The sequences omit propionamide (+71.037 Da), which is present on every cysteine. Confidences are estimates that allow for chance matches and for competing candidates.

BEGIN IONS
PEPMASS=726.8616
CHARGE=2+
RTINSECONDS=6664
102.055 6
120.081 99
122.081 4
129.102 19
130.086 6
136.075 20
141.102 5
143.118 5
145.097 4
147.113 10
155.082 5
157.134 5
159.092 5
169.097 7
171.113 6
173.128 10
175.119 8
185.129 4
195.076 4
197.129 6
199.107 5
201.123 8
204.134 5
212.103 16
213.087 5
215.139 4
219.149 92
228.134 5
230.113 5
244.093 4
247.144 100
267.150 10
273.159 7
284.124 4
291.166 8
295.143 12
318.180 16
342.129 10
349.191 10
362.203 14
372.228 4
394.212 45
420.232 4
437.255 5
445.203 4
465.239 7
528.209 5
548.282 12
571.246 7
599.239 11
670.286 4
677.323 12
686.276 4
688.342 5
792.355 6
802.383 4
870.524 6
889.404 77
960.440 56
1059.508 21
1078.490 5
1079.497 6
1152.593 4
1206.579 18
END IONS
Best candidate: VFFVAPDEWASGK (0.99)
PTMs: none; Elemental formula: C70H97N15O19; Calculated mass: 1451.7085 Da; Bonds covered: 11 of 12; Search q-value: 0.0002; Neutral mass: 1451.709 Da; Residues whose order the peaks leave open: V1-F2
Peak assignments: {"102.055": "imm(E)", "120.081": "imm(F)", "129.102": "y1-H2O", "130.086": "y1-NH3", "141.102": "internal AP-CO", "143.118": "internal VA-CO", "147.113": "y1", "159.092": "imm(W)", "169.097": "internal AP", "171.113": "internal VA", "204.134": "y2", "213.087": "internal PD", "219.149": "a2", "247.144": "b2", "267.150": "internal FF-CO", "273.159": "y3-H2O", "284.124": "internal APD", "291.166": "y3", "295.143": "internal FF", "318.180": "internal FVA", "342.129": "internal PDE", "362.203": "y4", "394.212": "b3", "445.203": "y8++", "528.209": "internal PDEW", "548.282": "y5", "677.323": "y6", "686.276": "internal PDEWAS", "792.355": "y7", "889.404": "y8", "960.440": "y9", "1059.508": "y10", "1206.579": "y11"}

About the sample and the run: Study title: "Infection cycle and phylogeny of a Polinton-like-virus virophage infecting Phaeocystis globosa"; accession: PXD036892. Experimental condition: method: Q Exactive HF. Cleavage enzyme: trypsin. Fragmentation technique: HCD.